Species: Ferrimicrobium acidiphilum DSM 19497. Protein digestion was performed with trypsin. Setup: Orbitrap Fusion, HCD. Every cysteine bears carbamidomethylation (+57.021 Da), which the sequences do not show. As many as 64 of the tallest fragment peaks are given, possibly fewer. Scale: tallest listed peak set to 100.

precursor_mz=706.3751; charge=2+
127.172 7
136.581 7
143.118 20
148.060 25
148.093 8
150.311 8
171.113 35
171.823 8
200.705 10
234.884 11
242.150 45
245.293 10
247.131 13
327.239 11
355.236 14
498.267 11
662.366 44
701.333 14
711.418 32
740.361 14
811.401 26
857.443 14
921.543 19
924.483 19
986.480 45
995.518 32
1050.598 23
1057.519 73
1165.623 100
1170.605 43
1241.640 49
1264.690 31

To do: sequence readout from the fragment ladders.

The precursor, m/z 706.3751 with charge state 2+, has neutral mass 1410.736 Da.

y series, reading in from the C-terminus, initial value water plus a proton (19.018):
y1 148.060: +129.042 = E
y2 247.131: +99.071 = V
y? 701.333: +454.202 = residues not identified by this step
y? 857.443: +156.110 = R
y? 986.480: +129.037 = E
y? 1057.519: +71.039 = A
y? 1170.605: +113.086 = L/I
y? 1241.640: +71.035 = A
Delta (MH+ - last y): 170.10 = perhaps A + V, or G + L/I (order unknown)

b series from the N-terminal end, starting value H+ (1.007):
b2 171.113: +170.106 = perhaps A + V, or G + L/I (order unknown)
b3 242.150: +71.037 = A
b4 355.236: +113.086 = L/I
b? 711.418: +356.182 = residues not identified by this step
b? 921.543: +210.125 = perhaps L/I + P (order unknown)
b? 1050.598: +129.055 = E
b? 1165.623: +115.025 = D
b? 1264.690: +99.067 = V
Step from the last b ion to MH+ less water: 129.04 = E

So far the sequence reads <gap 170.106>ALAER<gap 210.125>EDVE, with masses in place of the unread parts. L is written for L/I.

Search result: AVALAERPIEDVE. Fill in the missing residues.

The gap of 170.106 is AV, calculated 170.106.
The gap of 210.125 is PI, calculated 210.137.
Peptide mass: 1410.735 Da (calculated).

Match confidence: high
Fragment matches:
* 148.060 = y1
* 247.131 = y2
* 701.333 = y6
* 857.443 = y7
* 986.480 = y8
* 1057.519 = y9
* 1170.605 = y10
* 1241.640 = y11
* 171.113 = b2
* 242.150 = b3
* 355.236 = b4
* 711.418 = b7
* 921.543 = b9
* 1050.598 = b10
* 1165.623 = b11
* 1264.690 = b12
* 143.118 = a2
* 327.239 = a4